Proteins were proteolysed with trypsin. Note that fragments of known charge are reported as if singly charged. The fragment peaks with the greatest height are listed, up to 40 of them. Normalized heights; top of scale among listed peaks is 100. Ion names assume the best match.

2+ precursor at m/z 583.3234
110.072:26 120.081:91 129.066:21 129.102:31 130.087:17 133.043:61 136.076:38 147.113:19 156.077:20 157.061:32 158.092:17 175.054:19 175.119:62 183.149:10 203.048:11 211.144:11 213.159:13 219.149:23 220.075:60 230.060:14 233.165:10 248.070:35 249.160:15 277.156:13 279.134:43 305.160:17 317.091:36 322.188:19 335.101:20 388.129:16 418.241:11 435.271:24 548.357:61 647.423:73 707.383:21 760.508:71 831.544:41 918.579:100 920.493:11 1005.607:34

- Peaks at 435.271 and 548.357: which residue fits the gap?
  Between the peaks lies a gap of 113.086, matching leucine or isoleucine (L/I), for which the residue mass is 113.084.

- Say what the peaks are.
  918.579 [y8+], 120.081 [F immonium], 647.423 [y5+], 760.508 [y6+], 175.119 [y1+], 548.357 [y4+], 133.043 [a1+], 220.075 [a2+], 831.544 [y7+], 317.091 [b3-H2O+], 248.070 [b2+], 1005.607 [y9+], 435.271 [y3+], 335.101 [b3+], 322.188 [y2+], 305.160 [y2-NH3+], 158.092 [y1-NH3+], 388.129 [b4-H2O+], 230.060 [b2-H2O+], 213.159 [int LV], 418.241 [y3-NH3+]

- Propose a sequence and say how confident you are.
  C(+57.02)SSALVLLFR
Reliability: confident

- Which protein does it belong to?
  Peroxisomal membrane protein PEX16 (SFRICE_018738, A0A2H1W536, Spodoptera frugiperda), residues 121 to 130 (not unique: other genes encoding it, 4).

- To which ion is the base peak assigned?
  The peak at m/z 918.579 is the ion y8+, which here means the last 8 residues (SALVLLFR), charge 1+.

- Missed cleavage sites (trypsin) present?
  No.

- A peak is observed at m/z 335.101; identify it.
  That's b3+ at m/z 335.101, in other words the first 3 residues (CSS), charge 1+.